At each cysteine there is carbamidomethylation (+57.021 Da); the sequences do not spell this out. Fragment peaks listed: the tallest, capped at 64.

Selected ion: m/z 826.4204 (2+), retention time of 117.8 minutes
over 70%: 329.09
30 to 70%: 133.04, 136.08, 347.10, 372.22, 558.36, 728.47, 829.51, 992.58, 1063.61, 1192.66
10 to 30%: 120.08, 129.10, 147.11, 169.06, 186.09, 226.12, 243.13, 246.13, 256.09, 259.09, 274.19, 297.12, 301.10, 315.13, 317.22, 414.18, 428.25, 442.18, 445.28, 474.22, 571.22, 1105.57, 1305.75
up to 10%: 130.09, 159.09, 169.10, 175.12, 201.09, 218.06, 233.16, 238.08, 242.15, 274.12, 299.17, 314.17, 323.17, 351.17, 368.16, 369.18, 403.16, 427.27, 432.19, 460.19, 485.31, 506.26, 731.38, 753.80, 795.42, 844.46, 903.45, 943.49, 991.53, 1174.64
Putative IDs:
  EGCLEAYTGIIQGLK - 0.99
Molecular formula: C72H118N18O24S
Theoretical neutral mass: 1650.8287 Da
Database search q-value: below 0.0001
Order not fixed by the main ion series: E1-C3, G9-I10, G13-L14
Ions assigned: 147.11 is y1+ | 317.22 is y3+ | 445.28 is y4+ | 558.36 is y5+ | 728.47 is y7+ | 829.51 is y8+ | 992.58 is y9+ | 1063.61 is y10+ | 1192.66 is y11+ | 1305.75 is y12+ | 347.10 is b3+ | 460.19 is b4+ | 129.10 is y1-H2O+ | 130.09 is y1-NH3+ | 427.27 is y4-H2O+ | 428.25 is y4-NH3+ | 1174.64 is y11-H2O+ | 169.06 is b2-H2O+ | 329.09 is b3-H2O+ | 442.18 is b4-H2O+ | 571.22 is b5-H2O+ | 432.19 is a4+ | 186.09 is int. QG | 201.09 is int. EA | 218.06 is int. GC | 242.15 is int. IQ | 243.13 is int. LE | 246.13 is int. CL-CO | 274.12 is int. CL | 299.17 is int. IQG | 314.17 is int. LEA | 403.16 is int. CLE | 133.04 is immonium C(cam) | 136.08 is immonium Y

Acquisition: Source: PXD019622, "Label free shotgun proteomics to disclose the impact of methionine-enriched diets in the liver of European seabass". The sample derives from Dicentrarchus labrax. Sample details: material: liver; time: 85 days of feeding. Protease for the digest: trypsin. The instrument used was Q Exactive.